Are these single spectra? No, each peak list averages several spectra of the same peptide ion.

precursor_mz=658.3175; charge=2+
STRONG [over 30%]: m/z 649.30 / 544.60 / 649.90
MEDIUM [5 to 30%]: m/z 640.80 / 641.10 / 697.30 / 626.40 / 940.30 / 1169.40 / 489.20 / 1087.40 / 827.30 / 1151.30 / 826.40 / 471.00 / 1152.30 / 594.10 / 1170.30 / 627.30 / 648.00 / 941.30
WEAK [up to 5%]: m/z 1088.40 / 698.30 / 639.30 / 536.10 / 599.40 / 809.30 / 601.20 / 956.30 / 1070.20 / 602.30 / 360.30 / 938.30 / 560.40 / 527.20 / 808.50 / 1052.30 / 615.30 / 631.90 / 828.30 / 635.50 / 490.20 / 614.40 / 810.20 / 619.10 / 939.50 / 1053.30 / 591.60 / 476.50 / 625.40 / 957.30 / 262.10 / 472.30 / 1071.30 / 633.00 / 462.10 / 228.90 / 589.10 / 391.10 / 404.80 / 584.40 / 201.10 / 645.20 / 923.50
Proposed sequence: EVFNEAHENVK [99%]
Elemental formula: C57H86N16O20 | Monoisotopic mass: 1314.6204 Da | Explained intensity: 60% | Bond coverage: 8 of 10 | Protein's organism: Schizosaccharomyces pombe | Residues the ladder does not order: E1-V2, N9-V10
Annotated peaks: 360.30 (y(3)) | 489.20 (y(4)) | 544.60 (y(9)++) | 601.20 (b(5)-H2O) | 619.10 (b(5)) | 626.40 (y(5)) | 627.30 (y(5) 13C) | 649.30 (parent-H2O++) | 697.30 (y(6)) | 698.30 (y(6) 13C) | 826.40 (y(7)) | 827.30 (b(7)) | 828.30 (b(7) 13C) | 938.30 (b(8)-H2O) | 940.30 (y(8)) | 941.30 (y(8) 13C) | 956.30 (b(8)) | 957.30 (b(8) 13C) | 1052.30 (b(9)-H2O) | 1087.40 (y(9)) | 1088.40 (y(9) 13C) | 1151.30 (b(10)-H2O) | 1169.40 (b(10)) | 1170.30 (b(10) 13C)

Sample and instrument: Sample organism: Schizosaccharomyces pombe. Note that fragmentation was by CID. Fragment m/z values are accurate only to about 0.5.